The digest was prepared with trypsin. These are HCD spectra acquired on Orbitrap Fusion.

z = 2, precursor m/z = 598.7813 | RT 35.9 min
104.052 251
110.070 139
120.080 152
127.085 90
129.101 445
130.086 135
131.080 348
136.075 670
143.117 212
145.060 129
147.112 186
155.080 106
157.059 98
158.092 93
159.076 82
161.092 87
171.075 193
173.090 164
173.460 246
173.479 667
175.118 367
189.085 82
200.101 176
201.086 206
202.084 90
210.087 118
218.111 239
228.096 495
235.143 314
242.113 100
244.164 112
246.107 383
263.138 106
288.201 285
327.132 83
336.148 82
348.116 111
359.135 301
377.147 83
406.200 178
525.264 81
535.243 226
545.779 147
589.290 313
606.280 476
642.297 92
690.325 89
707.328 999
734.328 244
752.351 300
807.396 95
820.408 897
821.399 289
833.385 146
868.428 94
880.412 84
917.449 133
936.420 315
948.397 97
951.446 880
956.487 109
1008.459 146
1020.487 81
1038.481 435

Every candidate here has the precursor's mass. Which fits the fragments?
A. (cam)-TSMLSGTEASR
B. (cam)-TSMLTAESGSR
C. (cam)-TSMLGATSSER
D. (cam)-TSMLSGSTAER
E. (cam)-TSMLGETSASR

Option B. The b and y ions that match come to 8 for A, 11 for B, 8 for C, 8 for D and 8 for E.

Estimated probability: 85%
Identified fragments: 175.12: y1 +R, 406.20: y4 +SGS, 535.24: y5 +E, 606.28: y6 +A, 707.33: y7 +T, 820.41: y8 +L, 951.45: y9 +M, 1038.48: y10 +S, 159.08: b1 +(cam)-T, 246.11: b2 +S, 377.15: b3 +M, 158.09: y1-17, 228.10: b2-18, 359.14: b3-18, 131.08: a1, 218.11: a2, 145.06: internal SG, 155.08: internal TA-18, 173.09: internal TA, 201.09: internal AE, 104.05: M immonium